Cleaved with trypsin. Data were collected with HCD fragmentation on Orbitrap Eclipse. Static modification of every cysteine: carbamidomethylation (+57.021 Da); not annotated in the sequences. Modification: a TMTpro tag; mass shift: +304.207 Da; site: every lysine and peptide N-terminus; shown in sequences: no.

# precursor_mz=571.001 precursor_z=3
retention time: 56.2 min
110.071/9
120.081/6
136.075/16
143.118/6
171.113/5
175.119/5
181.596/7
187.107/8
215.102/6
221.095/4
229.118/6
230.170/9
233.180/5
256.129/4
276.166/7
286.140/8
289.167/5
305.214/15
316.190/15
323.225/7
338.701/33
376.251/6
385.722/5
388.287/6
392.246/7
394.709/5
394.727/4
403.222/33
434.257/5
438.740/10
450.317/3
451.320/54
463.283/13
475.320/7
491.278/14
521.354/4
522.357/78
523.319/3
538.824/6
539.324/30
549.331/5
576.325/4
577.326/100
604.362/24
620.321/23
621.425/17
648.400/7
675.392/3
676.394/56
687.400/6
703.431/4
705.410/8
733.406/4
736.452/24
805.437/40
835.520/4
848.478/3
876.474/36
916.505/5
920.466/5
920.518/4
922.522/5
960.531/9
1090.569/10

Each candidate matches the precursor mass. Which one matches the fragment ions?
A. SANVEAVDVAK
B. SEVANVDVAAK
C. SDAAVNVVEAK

Candidate A, SANVEAVDVAK. Matched fragment ions of the b and y series: 12 for A, 4 for B and 3 for C.

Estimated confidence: 0.99
Peaks accounted for: [(451.320, "y_1"), (522.357, "y_2"), (621.425, "y_3"), (736.452, "y_4"), (835.520, "y_5"), (392.246, "b_1"), (463.283, "b_2"), (577.326, "b_3"), (676.394, "b_4"), (805.437, "b_5"), (876.474, "b_6"), (1090.569, "b_8"), (549.331, "a_3"), (648.400, "a_4"), (848.478, "a_6"), (143.118, "AV-CO internal"), (171.113, "AV internal"), (187.107, "VD-CO internal"), (215.102, "VD internal"), (229.118, "VE internal"), (286.140, "AVD internal"), (305.214, "whole tag")]